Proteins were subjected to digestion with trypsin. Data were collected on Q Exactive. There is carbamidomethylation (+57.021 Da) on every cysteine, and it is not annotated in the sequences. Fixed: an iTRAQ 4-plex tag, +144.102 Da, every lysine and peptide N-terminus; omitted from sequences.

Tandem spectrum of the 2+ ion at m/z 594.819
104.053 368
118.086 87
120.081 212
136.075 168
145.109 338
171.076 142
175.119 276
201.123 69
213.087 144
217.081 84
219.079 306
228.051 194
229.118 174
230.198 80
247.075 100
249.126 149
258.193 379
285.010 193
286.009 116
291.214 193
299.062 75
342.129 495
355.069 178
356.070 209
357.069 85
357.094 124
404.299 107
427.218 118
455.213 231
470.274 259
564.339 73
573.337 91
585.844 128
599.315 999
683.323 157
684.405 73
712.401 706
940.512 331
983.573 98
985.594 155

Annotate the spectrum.
| m/z | ion |
|---|---|
| 118.086 | y1 +V |
| 249.126 | y2 +M |
| 258.193 | b1 +I |
| 470.274 | b3 +PD |
| 599.315 | b4 +E |
| 712.401 | b5 +I |
| 940.512 | b7 +ID |
| 230.198 | a1 |
| 684.405 | a5 |
| 342.129 | internal PDE |
| 455.213 | internal PDEI |
| 683.323 | internal PDEIID |
| 104.053 | imm. M |
| 145.109 | whole tag |

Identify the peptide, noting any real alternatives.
{"IPDEIIDMV": "99%"}

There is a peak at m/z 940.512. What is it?
The identity of the m/z 940.512 peak is b7: the first 7 residues (IPDEIID), charge 1+.